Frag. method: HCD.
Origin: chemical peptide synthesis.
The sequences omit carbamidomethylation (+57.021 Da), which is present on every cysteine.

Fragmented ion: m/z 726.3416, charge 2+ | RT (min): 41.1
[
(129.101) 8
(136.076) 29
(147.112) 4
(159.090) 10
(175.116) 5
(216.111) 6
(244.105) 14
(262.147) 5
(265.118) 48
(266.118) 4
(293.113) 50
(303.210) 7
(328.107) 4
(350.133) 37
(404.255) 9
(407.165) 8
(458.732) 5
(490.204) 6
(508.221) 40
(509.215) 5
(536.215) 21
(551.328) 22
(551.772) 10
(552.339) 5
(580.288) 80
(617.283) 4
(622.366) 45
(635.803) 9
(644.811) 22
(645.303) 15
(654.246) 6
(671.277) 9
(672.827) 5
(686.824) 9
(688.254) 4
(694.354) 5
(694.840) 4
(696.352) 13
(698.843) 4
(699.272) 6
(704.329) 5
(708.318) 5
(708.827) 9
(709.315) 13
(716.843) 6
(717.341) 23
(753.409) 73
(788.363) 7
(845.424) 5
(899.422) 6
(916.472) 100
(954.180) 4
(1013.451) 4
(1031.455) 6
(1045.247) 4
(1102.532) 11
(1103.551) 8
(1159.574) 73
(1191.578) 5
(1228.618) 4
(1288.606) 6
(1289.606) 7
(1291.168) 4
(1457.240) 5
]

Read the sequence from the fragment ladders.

The precursor ion (m/z 726.3416, charge 2+) has a neutral mass of 1450.669 Da.

The y ions, taken from the C-terminus, build up from water plus a proton (19.018):
y1 147.112: +128.094 = K
y2 303.210: +156.098 = R
y3 404.255: +101.045 = T
y4 551.328: +147.073 = F
y5 622.366: +71.038 = A
y6 753.409: +131.043 = M
y7 916.472: +163.063 = Y
y8 1102.532: +186.060 = W
y? 1288.606: +186.074 = a gap (could be W, or A + D, or E + G, in either order)
From: last y ion; to: whole peptide (MH+); difference: 163.07 = Y

Take a proton (1.007) as the start and read the b series from the N-terminus:
b2 293.113: +292.106 = a gap (could be E + Y, in either order)
b3 350.133: +57.020 = G
b4 536.215: +186.082 = W
b5 699.272: +163.057 = Y

Across the two ladders, b 293.113 to the complement of y 1288.606: 129.04 = E

Match = YEGWYMAFTRK, mass (calc.) = 1450.670 Da.

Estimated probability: 99%
Assigned peaks: 147.112 = y1; 303.210 = y2; 404.255 = y3; 551.328 = y4; 622.366 = y5; 753.409 = y6; 916.472 = y7; 458.732 = y7++; 1102.532 = y8; 551.772 = y8++; 1159.574 = y9; 580.288 = y9++; 1288.606 = y10; 644.811 = y10++; 293.113 = b2; 350.133 = b3; 536.215 = b4; 699.272 = b5; 129.101 = y1-H2O; 635.803 = y10-H2O++; 265.118 = a2; 508.221 = a4; 671.277 = a5; 717.341 = parent-H2O++; 216.111 = GW-CO internal; 244.105 = GW internal; 136.076 = imm(Y); 159.090 = imm(W); 1289.606 = y10 iso1